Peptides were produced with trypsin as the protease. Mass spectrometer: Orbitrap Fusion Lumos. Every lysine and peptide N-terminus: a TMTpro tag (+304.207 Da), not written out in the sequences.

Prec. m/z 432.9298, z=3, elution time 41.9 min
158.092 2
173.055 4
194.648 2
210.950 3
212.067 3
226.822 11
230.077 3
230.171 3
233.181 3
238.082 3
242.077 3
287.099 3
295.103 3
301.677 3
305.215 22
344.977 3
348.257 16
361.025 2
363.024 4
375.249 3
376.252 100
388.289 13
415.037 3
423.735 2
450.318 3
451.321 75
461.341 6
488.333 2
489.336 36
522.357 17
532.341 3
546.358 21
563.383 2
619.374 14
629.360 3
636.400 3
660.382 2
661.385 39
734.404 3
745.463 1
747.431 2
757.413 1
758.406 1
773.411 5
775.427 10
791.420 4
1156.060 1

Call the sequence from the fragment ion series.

For the precursor at m/z 432.9298 in charge state 3+, the neutral mass is 1295.768 Da.

The y series is read from the C-terminus and starts from water plus a proton (19.018):
y1 451.321: +432.303 = K(+304.21)
y2 522.357: +71.036 = A
y3 636.400: +114.043 = N
Remainder from the last y ion to MH+: 660.37 = an unassigned stretch

Stepping through the b ions from the N-terminus, beginning from a proton (1.007):
b1 376.252: +375.245 = A with the terminal +304.21
b2 489.336: +113.084 = L/I
b3 546.358: +57.022 = G
b4 661.385: +115.027 = D
b5 775.427: +114.042 = N
MH+ minus water minus the last b ion: 503.34 = a mass that would fit A + K(+304.21)

Matched to AIGDNAK, 1295.769 Da calc. The mass differences alone cannot distinguish L from I.

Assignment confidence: 99%
Peaks accounted for: {"internal GD": 173.055, "internal DN": 230.077, "internal GDN": 287.099, "intact tag": 305.215, "a1": 348.257, "b1": 376.252, "y1": 451.321, "a2": 461.341, "b2": 489.336, "y2": 522.357, "b3": 546.358, "y3-NH3": 619.374, "y3": 636.400, "b4": 661.385, "y4-NH3": 734.404, "a5": 747.431, "b5-H2O": 757.413, "b5-NH3": 758.406, "b5": 775.427, "y5-NH3": 791.420}